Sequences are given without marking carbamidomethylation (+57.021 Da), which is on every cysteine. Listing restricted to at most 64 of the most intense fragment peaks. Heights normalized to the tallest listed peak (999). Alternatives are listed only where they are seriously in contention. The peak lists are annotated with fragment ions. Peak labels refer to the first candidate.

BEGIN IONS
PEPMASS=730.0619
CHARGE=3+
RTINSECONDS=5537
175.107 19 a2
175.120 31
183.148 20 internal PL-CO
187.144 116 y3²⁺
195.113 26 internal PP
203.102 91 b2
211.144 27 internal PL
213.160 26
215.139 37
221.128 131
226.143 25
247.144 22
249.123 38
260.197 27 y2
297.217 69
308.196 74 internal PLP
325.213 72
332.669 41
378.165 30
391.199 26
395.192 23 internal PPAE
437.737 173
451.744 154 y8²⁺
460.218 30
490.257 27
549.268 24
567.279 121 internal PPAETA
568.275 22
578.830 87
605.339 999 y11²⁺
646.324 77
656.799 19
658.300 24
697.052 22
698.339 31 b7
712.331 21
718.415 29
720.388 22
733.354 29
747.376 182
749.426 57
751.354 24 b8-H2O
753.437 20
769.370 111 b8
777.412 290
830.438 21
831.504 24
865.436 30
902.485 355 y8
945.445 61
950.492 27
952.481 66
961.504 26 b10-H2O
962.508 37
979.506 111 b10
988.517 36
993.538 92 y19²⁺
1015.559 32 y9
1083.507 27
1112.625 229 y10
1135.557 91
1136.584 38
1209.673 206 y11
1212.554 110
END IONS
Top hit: TTPPAETAPLPPLPESESLLK - 0.90
Chemical formula: C99H162N22O33
Explained intensity: 56%
Protein: Zinc finger protein 142 (ZNF142, P52746)
Order not shown by the fragments: P3-T7, P9-L10, P14-S18, L20-K21

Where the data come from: The biological source of the sample is Homo sapiens. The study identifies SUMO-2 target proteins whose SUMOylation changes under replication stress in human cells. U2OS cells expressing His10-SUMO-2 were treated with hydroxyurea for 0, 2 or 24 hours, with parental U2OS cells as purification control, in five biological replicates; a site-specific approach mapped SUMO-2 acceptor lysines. The sample: strain: U2OS; treatment: untreated; time: 0 h; extract: His10-SUMO-2 conjugate purification (denaturing). Proteins were cut into peptides with trypsin. Dissociation method: HCD.